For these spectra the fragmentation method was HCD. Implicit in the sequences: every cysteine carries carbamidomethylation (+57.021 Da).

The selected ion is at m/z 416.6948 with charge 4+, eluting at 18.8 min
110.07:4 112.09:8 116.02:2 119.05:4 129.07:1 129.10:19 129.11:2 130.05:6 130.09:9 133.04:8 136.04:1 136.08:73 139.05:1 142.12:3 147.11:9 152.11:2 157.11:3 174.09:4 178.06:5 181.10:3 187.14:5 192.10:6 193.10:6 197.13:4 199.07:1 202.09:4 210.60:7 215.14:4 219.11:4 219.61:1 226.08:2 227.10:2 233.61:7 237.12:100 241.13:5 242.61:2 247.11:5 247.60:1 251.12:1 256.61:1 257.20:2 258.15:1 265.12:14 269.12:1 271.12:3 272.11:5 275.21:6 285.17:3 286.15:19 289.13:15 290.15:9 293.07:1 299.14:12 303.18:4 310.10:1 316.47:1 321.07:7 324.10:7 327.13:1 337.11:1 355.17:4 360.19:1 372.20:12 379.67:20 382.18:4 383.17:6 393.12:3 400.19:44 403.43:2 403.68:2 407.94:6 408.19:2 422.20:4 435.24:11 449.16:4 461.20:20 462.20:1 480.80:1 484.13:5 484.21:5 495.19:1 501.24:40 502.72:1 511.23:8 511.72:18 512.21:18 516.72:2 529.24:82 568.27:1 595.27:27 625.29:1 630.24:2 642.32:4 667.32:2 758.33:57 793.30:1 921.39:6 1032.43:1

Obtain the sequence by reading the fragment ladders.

The 4+ precursor ion, m/z 416.6948, has neutral mass 1662.750 Da.

y series read C-terminus first; origin at water plus a proton (19.018):
y1 147.11: +128.09 = K
y2 275.21: +128.10 = K
y3 435.24: +160.03 = C(+57.02)
y4 595.27: +160.03 = C(+57.02)
y5 758.33: +163.06 = Y
y6 921.39: +163.06 = Y
Taking the last y ion from MH+ leaves 742.37 = a gap that this step does not resolve

b series, read from the N-terminus, beginning at a proton (1.007):
b2 286.15: +285.14 = a gap consistent with E + R, or V + W
b3 400.19: +114.04 = N
b4 529.24: +129.05 = E
b5 642.32: +113.08 = L/I

b 642.32 plus y 921.39 differs from the neutral mass plus two protons by 101.05 = T

Sequence with mass gaps: [285.14]NELTYYCCKK. Leu and Ile weigh the same, so both are written L.

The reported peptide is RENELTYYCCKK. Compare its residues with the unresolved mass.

RE accounts for the 285.14 gap (calc. 285.144).
Calculated mass 1662.749 Da; observed 1662.750 Da.

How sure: very high, 99%
Fragment assignments: 112.09 (imm(R-NH3)) | 129.10 (y1-H2O) | 129.11 (a1) | 130.09 (y1-NH3) | 133.04 (imm(C(cam))) | 136.08 (imm(Y)) | 147.11 (y1) | 187.14 (int(LT-CO)) | 197.13 (int(LT-H2O)) | 215.14 (int(LT)) | 256.61 (b4-NH3++) | 257.20 (y2-H2O) | 258.15 (a2) | 265.12 (b4++) | 269.12 (b2-NH3) | 275.21 (y2) | 286.15 (b2) | 289.13 (int(CK)) | 293.07 (int(CC-CO)) | 299.14 (int(YY-CO)) | 321.07 (int(CC)) | 324.10 (int(YC)) | 327.13 (int(YY)) | 372.20 (a3) | 379.67 (y5++) | 382.18 (b3-H2O) | 383.17 (b3-NH3) | 400.19 (b3) | 435.24 (y3) | 449.16 (int(CCK)) | 461.20 (y6++) | 484.13 (int(YCC)) | 501.24 (a4) | 502.72 (y7-H2O++) | 511.23 (b4-H2O) | 511.72 (y7++) | 512.21 (b4-NH3) | 529.24 (b4) | 568.27 (y8++) | 595.27 (y4) | 625.29 (b5-NH3) | 642.32 (b5) | 758.33 (y5) | 921.39 (y6)